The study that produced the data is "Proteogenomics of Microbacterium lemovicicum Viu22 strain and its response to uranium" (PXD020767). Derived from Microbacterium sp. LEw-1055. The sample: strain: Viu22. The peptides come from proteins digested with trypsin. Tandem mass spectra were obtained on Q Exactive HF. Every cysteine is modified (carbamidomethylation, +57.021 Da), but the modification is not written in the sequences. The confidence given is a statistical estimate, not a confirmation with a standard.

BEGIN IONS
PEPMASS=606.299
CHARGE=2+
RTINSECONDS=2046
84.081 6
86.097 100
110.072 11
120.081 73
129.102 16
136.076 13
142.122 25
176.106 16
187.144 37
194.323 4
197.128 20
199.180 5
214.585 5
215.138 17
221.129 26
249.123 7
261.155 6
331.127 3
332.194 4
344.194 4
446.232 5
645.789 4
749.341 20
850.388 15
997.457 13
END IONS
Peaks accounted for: 86.097 Imm-L/I, 120.081 Imm-F, 187.144 a2, 221.129 internal TF-CO, 749.341 y7, 197.128 b2-H2O, 215.138 b2, 129.102 y1-H2O, 850.388 y8, 997.457 y9, 249.123 internal TF, 84.081 Imm-K-NH3, 261.155 y2, 446.232 y4, 344.194 b3-H2O, 332.194 y3, 331.127 internal SEN
Best hit: ITFTSSENANK
Confidence in the match: firm
Mods: none
Chemical formula: C51H82N14O20
Monoisotopic mass: 1210.5830 Da
Matched intensity: 82%
Neutral mass: 1210.583 Da